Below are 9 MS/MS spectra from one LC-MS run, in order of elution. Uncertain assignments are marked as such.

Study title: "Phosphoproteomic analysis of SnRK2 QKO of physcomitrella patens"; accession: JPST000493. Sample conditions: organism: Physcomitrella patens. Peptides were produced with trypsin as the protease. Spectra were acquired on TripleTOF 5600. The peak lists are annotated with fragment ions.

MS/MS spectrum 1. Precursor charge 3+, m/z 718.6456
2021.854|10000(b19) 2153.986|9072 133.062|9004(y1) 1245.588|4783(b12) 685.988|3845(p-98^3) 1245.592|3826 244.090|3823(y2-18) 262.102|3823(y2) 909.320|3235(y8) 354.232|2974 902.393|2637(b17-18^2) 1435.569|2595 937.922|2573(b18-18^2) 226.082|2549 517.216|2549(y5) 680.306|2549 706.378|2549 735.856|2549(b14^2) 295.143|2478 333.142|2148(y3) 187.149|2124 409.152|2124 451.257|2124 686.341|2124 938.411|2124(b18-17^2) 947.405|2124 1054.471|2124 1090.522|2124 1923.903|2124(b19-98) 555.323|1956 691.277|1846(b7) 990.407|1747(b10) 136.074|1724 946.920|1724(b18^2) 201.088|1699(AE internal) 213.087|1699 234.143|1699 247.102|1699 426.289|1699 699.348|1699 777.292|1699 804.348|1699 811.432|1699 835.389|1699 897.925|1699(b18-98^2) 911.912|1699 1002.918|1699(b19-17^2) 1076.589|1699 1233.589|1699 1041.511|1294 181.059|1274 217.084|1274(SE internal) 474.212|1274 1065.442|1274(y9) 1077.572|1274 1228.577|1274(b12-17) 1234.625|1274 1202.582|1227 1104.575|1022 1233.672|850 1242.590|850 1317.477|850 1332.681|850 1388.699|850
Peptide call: NGGSEM[Oxidation]VEGLVRPQS[Phospho]PSAEN
Probability correct: 75%

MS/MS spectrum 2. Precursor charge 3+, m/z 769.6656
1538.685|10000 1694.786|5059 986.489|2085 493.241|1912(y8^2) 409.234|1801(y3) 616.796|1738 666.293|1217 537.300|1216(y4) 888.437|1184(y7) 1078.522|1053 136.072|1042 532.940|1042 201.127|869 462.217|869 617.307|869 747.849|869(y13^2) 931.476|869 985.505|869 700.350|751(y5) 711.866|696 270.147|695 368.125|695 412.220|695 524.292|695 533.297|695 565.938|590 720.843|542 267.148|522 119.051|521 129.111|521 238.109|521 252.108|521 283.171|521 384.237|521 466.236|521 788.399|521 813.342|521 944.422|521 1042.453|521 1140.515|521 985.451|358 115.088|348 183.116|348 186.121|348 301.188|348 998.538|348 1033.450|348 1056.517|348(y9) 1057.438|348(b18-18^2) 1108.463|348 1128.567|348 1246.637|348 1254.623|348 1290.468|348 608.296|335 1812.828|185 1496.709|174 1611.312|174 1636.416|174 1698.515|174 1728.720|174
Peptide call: VM[Oxidation]ERS[Phospho]ISLS[Phospho]AAPSTYQPHR picked at isotope +1
Probability correct: 40%
Other candidates: VM[Oxidation]ERS[Phospho]IS[Phospho]LSAAPSTYQPHR picked at isotope +1, probability 25%; VM[Oxidation]ERSIS[Phospho]LS[Phospho]AAPSTYQPHR picked at isotope +1, probability 10%
The fragments leave the site open.

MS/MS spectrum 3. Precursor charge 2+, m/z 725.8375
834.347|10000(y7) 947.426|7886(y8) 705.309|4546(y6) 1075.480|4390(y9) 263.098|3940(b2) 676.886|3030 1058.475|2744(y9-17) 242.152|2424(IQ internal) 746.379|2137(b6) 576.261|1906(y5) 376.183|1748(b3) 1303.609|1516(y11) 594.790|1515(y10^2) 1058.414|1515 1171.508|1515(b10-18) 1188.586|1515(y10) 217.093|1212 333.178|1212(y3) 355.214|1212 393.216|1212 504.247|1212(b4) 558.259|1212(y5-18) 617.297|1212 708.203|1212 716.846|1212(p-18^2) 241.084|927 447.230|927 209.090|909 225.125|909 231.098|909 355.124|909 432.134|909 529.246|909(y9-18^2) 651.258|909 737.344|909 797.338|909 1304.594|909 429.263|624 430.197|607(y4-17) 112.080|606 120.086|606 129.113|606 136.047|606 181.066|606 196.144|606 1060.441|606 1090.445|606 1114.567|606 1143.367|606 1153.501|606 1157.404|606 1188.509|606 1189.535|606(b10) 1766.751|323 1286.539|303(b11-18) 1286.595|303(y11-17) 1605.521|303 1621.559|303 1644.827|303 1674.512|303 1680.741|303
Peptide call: FDIQLEQ[Deamidated]ENADK
Probability correct: 98%
Share of listed intensity explained: 64%
Bonds covered: 9 of 11
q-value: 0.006

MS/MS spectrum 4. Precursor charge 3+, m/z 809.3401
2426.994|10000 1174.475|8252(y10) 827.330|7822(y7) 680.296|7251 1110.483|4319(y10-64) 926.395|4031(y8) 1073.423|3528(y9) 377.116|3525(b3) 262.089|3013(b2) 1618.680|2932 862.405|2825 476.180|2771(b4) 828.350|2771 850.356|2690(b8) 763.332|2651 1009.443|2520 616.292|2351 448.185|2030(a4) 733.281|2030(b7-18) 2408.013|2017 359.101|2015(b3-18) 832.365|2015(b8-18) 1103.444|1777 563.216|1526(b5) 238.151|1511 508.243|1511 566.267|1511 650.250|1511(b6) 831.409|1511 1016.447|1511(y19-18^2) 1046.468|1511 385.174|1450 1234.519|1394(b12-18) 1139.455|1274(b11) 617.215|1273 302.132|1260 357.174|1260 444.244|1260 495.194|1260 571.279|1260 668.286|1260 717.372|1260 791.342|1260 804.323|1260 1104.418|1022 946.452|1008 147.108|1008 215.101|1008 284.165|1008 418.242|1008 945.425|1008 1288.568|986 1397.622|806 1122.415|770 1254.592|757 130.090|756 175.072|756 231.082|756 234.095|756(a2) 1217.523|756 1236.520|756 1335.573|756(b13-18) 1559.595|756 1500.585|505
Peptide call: C[Carbamidomethyl]TDVSSTVDSSLTM[Oxidation]VMGDDM[Dioxidation]VK
Probability correct: 35%
Other candidates: C[Carbamidomethyl]TDVSSTVDSSLTM[Oxidation]VM[Dioxidation]GDDMVK, probability 25%; C[Carbamidomethyl]TDVSSTVDSSLTMVM[Dioxidation]GDDM[Oxidation]VK, probability 25%
The fragments leave the site open.

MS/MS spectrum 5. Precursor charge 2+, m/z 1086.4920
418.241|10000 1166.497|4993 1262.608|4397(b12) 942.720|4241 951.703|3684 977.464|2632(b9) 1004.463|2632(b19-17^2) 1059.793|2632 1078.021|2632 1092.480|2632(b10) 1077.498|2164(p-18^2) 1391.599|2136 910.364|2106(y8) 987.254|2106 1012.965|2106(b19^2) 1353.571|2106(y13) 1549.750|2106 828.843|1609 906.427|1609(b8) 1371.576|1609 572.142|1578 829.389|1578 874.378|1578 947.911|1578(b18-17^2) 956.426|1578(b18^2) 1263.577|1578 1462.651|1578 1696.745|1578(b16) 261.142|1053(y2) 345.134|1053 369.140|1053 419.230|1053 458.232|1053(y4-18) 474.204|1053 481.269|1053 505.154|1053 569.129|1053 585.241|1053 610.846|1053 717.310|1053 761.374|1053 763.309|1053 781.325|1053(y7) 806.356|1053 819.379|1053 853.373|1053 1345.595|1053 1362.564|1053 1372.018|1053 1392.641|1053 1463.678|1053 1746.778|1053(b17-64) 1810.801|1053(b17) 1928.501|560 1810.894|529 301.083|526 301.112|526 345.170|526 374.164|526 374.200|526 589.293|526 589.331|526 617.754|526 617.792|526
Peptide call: RLSEEGFSADAVEASM[Oxidation]NTIE
Probability correct: 99%
Share of listed intensity explained: 31%
Bonds covered: 10 of 19
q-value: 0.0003
Specificity: one end was not made by the enzyme

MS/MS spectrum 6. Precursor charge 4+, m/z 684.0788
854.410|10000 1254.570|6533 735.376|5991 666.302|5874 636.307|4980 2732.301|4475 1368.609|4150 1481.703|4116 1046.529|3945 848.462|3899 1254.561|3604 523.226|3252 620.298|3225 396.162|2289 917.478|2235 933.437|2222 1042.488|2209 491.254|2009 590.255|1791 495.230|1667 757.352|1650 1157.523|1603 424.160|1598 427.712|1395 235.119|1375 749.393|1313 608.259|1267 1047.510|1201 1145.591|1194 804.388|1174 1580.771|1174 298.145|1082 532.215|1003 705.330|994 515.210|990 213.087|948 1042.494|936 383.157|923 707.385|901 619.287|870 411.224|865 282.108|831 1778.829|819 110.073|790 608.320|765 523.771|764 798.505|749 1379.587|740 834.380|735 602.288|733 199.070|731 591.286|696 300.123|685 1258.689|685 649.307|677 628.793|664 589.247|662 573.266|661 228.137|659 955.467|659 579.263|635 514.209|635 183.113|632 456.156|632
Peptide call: unassigned

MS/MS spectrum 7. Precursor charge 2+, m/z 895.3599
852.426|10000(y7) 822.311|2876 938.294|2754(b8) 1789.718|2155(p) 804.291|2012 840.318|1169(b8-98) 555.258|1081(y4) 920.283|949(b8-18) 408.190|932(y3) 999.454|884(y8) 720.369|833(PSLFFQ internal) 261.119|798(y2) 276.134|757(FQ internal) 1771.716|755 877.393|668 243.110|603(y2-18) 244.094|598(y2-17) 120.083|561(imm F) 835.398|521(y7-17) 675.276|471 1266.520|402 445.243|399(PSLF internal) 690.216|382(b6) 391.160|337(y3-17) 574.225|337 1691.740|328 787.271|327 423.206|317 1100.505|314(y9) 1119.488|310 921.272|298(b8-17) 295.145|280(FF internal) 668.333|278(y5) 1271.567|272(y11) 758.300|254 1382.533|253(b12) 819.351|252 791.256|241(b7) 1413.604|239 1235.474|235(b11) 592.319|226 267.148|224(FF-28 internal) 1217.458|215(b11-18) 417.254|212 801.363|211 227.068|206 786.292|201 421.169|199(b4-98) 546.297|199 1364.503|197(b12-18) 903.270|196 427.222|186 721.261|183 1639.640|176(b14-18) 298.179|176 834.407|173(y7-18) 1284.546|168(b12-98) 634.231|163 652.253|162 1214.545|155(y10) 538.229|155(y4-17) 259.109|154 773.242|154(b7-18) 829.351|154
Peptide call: TSS[Phospho]YGNTM[Oxidation]PSLFFQN
Probability correct: 45%
Other candidates: TS[Phospho]SYGNTM[Oxidation]PSLFFQN, probability 40%; T[Phospho]SSYGNTM[Oxidation]PSLFFQN, probability 15%
The fragments leave the site open.

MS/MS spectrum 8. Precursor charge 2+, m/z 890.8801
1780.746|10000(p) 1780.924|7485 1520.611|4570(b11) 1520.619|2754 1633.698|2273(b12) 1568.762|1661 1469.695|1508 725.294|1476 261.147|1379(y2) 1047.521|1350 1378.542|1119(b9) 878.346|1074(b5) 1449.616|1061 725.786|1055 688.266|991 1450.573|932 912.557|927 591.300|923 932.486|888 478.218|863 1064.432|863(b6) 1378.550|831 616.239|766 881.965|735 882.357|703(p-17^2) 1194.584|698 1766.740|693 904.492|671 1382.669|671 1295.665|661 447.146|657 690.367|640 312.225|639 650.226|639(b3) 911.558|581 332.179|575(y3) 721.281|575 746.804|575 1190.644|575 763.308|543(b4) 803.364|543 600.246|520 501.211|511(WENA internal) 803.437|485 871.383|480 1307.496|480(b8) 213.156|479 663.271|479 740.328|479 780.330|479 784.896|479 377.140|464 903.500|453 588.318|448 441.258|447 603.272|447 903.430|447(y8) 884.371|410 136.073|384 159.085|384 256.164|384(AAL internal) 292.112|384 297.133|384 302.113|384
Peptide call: C[Glutathione]LQLDWENAAALE
Probability correct: 80%

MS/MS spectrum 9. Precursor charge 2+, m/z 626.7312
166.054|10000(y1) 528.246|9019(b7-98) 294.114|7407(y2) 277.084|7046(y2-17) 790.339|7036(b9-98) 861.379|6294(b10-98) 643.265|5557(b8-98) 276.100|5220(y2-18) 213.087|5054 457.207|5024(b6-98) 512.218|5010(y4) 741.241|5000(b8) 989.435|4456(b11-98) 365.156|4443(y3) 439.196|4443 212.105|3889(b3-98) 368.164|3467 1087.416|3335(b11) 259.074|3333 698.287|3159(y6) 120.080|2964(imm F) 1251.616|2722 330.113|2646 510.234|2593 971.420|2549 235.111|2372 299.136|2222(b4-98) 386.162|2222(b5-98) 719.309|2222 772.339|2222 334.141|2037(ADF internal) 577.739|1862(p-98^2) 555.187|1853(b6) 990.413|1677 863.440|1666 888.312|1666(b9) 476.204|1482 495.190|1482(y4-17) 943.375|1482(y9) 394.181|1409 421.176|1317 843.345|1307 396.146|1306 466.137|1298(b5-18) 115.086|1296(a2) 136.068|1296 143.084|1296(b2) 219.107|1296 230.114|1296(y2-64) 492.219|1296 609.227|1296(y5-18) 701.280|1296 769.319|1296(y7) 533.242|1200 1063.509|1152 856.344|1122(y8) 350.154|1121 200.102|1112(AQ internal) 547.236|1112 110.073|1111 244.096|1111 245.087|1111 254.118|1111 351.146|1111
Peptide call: AAS[Phospho]SSAADFAQM[Oxidation]
Probability correct: 60%
Other candidates: AASS[Phospho]SAADFAQM[Oxidation], probability 30%; AASSS[Phospho]AADFAQM[Oxidation], probability 10%
The fragments leave the site open.